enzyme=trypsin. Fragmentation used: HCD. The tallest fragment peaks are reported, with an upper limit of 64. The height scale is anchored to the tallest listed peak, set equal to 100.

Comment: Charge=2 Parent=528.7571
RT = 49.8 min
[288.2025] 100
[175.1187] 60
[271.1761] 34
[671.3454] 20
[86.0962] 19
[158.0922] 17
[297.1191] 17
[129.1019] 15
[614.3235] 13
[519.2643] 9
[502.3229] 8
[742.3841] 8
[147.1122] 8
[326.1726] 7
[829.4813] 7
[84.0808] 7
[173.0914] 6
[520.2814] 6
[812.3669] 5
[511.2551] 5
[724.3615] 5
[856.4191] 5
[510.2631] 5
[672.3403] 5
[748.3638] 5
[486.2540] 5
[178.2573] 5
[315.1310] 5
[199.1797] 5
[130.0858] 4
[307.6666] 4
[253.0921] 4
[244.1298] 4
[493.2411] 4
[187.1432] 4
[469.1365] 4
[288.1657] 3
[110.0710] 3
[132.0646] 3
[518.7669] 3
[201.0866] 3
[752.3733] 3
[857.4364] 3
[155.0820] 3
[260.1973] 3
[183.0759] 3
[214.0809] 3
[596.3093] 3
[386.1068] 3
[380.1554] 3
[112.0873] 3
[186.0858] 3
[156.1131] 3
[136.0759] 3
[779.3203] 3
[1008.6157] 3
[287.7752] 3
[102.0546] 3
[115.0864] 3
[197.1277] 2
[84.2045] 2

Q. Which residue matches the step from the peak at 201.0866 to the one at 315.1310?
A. The spacing comes out at 114.0444. That corresponds to asparagine (N), residue mass 114.0429.

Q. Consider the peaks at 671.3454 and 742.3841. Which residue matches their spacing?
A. The step is 71.0387; alanine (A) has residue mass 71.0371 and matches it.

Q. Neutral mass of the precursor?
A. Applying (m/z − 1.00728) × 2 yields 1055.500 Da.

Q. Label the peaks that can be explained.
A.
175.1187,y1
614.3235,y5
307.6666,y5(2+)
671.3454,y6
742.3841,y7
856.4191,y8
201.0866,b2
315.1310,b3
158.0922,y1-NH3
596.3093,y5-H2O
183.0759,b2-H2O
297.1191,b3-H2O
102.0546,a1
173.0914,a2
86.0962,imm. L/I
112.0873,imm. R-NH3

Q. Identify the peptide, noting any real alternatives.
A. EANAGPNLDR, secure, 98%

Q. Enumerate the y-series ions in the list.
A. y1, y5, y6, y7 and y8.